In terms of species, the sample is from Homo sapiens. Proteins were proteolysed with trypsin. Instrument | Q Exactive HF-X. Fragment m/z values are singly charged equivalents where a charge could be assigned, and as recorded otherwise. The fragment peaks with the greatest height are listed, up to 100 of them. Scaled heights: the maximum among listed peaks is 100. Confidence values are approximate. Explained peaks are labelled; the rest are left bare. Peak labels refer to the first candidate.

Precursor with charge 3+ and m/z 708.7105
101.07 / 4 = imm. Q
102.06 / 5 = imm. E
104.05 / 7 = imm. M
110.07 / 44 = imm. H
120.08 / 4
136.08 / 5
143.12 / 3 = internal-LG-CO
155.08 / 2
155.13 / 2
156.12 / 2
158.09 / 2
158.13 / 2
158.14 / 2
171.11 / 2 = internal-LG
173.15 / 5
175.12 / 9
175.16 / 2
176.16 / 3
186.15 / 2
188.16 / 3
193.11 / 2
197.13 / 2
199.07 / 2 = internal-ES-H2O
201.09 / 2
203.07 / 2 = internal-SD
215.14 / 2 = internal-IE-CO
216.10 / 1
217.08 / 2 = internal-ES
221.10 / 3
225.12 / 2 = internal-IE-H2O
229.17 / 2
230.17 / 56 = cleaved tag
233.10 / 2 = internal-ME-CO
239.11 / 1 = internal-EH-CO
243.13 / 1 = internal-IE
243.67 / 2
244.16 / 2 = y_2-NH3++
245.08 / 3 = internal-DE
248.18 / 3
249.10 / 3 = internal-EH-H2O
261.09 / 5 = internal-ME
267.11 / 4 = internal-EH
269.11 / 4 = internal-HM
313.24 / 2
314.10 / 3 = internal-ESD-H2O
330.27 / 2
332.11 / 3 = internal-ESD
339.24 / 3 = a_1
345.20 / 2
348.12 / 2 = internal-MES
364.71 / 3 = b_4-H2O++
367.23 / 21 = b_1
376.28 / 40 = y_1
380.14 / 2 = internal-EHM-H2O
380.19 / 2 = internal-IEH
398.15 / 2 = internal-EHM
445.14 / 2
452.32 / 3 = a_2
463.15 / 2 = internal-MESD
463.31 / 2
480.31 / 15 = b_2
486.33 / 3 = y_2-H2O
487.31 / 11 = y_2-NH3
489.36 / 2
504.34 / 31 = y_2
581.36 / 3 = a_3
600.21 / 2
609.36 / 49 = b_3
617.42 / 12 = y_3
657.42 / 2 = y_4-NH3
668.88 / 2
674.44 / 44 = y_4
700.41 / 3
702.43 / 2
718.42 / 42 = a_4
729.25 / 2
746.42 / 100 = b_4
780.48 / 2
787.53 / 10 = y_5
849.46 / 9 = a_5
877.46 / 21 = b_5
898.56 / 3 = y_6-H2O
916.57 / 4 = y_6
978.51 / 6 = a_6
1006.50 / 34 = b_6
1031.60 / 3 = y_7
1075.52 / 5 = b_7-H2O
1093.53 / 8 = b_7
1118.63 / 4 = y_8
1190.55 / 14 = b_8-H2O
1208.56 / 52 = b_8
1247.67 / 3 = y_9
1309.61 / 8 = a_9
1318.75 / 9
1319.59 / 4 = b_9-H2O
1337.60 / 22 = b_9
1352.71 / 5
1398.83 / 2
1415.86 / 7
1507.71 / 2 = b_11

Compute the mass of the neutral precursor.
Subtract 1.00728 from the m/z and multiply the result by 3: 2123.110 Da.

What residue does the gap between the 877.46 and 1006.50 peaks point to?
Observed difference: 129.04. Matching residue: glutamate (E). Residue mass: 129.04.

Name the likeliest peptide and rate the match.
* (tmt)-HIEHMESDELGLQK(tmt) (0.99)

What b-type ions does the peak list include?
b1, b2, b3, b4, b5, b6, b7, b8, b9 and b11.

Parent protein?
E3 ubiquitin-protein ligase BRE1B (RNF40, O75150), residues 426 to 439.